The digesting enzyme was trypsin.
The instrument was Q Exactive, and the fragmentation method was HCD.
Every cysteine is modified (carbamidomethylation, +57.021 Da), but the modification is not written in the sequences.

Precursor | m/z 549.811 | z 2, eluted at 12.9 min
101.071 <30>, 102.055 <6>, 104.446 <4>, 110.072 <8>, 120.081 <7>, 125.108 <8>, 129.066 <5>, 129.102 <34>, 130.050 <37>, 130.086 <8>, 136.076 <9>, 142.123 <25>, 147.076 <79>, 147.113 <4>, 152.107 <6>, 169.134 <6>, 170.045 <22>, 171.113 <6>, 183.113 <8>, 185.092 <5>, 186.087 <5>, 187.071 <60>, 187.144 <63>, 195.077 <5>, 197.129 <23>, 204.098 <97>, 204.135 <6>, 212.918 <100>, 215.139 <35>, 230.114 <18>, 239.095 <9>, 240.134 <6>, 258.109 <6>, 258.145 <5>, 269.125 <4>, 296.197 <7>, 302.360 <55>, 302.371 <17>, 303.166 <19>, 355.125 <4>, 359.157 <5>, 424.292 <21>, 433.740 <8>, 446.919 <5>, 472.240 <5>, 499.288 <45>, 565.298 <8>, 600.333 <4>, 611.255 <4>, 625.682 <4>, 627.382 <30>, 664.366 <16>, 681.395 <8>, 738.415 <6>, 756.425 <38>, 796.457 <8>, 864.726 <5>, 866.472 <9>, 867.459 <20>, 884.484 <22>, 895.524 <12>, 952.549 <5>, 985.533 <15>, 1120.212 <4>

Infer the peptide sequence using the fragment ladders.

The precursor m/z of 549.811 at charge 2+ translates to a neutral mass of 1097.607 Da.

Start at 19.018 (water plus a proton) and follow the y series from the C-terminus:
y1 147.076: +128.058 = Q
y2 204.098: +57.022 = G
y3 303.166: +99.068 = V
y5 499.288: +196.122 = maybe P + V; order not shown
y6 627.382: +128.094 = K
y7 756.425: +129.043 = E
y8 884.484: +128.059 = Q
y9 985.533: +101.049 = T
Subtracting the last y ion from MH+: 113.08 = L/I

The b ions, taken from the N-terminus, build up from a proton (1.007):
b2 215.139: +214.132 = maybe L/I + T; order not shown
b4 472.240: +257.101 = maybe A + W, or C(+57.02) + P, or E + Q; order not shown
b5 600.333: +128.093 = K
b7 796.457: +196.124 = maybe P + V; order not shown
b8 895.524: +99.067 = V
b9 952.549: +57.025 = G
MH+ less water exceeds the last b ion by 128.06, corresponding to Q

These steps get as far as LTQEK(196.124 Da)VGQ, leaving the gaps open. Any L could be I.

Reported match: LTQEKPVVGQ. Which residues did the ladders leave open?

PV accounts for the 196.124 gap (calc. 196.121).
Total: 1097.608 Da calculated, 1097.607 Da from the precursor.

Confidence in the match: 99%
Marked peaks: {"147.076": "y1", "204.098": "y2", "303.166": "y3", "499.288": "y5", "627.382": "y6", "756.425": "y7", "884.484": "y8", "985.533": "y9", "215.139": "b2", "472.240": "b4", "600.333": "b5", "796.457": "b7", "895.524": "b8", "952.549": "b9", "129.066": "y1-H2O", "130.050": "y1-NH3", "186.087": "y2-H2O", "187.071": "y2-NH3", "738.415": "y7-H2O", "866.472": "y8-H2O", "867.459": "y8-NH3", "433.740": "y8-H2O^2+", "197.129": "b2-H2O", "187.144": "a2", "230.114": "int(TQ)", "240.134": "int(EK-H2O)", "258.109": "int(QE)", "258.145": "int(EK)", "296.197": "int(PVV)", "359.157": "int(TQE)", "424.292": "int(KPVV)", "101.071": "imm. Q", "102.055": "imm. E"}